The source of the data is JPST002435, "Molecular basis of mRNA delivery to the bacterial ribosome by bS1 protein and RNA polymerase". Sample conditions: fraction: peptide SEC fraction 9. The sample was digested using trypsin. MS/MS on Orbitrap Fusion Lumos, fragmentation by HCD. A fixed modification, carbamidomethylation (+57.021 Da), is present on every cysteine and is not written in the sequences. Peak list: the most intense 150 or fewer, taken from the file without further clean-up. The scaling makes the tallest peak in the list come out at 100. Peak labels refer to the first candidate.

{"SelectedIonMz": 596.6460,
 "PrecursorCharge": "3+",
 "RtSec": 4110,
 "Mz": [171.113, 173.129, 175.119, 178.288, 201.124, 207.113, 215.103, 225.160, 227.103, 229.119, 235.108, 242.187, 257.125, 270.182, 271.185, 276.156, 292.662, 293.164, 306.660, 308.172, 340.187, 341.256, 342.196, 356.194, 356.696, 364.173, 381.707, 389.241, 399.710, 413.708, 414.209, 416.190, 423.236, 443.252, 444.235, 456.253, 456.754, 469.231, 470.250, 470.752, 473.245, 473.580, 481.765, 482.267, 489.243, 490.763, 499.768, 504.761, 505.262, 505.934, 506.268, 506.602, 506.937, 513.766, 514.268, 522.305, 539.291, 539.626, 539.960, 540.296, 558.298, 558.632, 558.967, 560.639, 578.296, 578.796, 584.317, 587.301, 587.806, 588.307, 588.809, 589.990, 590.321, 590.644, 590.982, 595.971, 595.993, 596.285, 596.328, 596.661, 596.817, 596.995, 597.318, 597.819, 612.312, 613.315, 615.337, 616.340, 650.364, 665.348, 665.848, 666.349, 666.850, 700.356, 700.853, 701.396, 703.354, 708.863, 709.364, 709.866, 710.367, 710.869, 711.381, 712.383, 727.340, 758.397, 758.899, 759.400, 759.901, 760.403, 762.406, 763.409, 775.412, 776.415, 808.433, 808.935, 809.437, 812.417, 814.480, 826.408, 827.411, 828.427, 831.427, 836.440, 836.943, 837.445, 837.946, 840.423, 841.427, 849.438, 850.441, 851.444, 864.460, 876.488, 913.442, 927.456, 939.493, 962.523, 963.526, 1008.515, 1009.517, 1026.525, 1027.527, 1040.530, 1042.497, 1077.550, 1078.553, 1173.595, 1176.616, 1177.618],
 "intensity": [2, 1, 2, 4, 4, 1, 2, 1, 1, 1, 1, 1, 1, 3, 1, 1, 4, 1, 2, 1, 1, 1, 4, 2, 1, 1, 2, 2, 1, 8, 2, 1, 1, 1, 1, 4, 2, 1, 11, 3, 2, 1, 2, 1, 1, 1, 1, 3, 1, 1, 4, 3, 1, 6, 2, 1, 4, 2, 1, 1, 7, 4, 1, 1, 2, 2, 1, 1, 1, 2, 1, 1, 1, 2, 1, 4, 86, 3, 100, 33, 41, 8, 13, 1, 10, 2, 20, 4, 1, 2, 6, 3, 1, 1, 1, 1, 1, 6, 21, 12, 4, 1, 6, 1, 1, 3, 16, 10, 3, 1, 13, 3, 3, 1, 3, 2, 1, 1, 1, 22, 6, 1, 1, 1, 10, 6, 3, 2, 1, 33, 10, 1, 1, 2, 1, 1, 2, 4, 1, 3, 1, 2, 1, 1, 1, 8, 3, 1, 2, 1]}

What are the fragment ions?
y(2) (276.156), y(3) (389.241), y(5) (615.337), y(5)^2+ (308.172), y(6) (762.406), y(6)^2+ (381.707), y(7) (849.438), y(8) (962.523), y(8)^2+ (481.765), y(9) (1077.550), y(10) (1176.616), y(14)^2+ (808.433), b(4) (416.190), b(5)^2+ (257.125), b(6) (612.312), b(6)^2+ (306.660), b(7) (711.381), b(7)^2+ (356.194), b(8) (826.408), b(8)^2+ (413.708), b(9) (939.493), b(9)^2+ (470.250), b(10) (1026.525), b(10)^2+ (513.766), b(11) (1173.595), b(11)^2+ (587.301), y(7)-H2O (831.427), b(10)-H2O (1008.515), b(10)-H2O^2+ (504.761), b(11)-H2O^2+ (578.296), a(6) (584.317), p-H2O^3+ (590.644), internal IS-CO (173.129), internal IS (201.124), internal SF-CO (207.113), internal VD (215.103), internal PE (227.103), internal DI (229.119), internal SF (235.108), internal PEI (340.187), internal PEIE (469.231), b(7)^2+ isotope (356.696), b(8)^2+ isotope (414.209), b(9)^2+ isotope (470.752), y(8)^2+ isotope (482.267), b(10)-H2O^2+ isotope (505.262), b(10)^2+ isotope (514.268), b(11)-H2O^2+ isotope (578.796), b(11)^2+ isotope (587.806), p-H2O^3+ isotope (590.982), b(6) isotope (613.315), y(5) isotope (616.340), b(7) isotope (712.383), y(6) isotope (763.409), y(14)^2+ isotope (808.935), y(14)^2+ 2nd isotope (809.437), b(8) isotope (827.411), y(7) isotope (850.441), y(7) 2nd isotope (851.444), y(8) isotope (963.526), b(10)-H2O isotope (1009.517), b(10) isotope (1027.527), y(9) isotope (1078.553), y(10) isotope (1177.618)

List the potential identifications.
GDRSPVVDISFPEIEK - firm
Probably co-isolated: KVLFTQAGMLLVDQAR [z=3] - y(1) (175.119), b(3) (341.256), y(4) (489.243), y(6) (701.396), y(7) (814.480)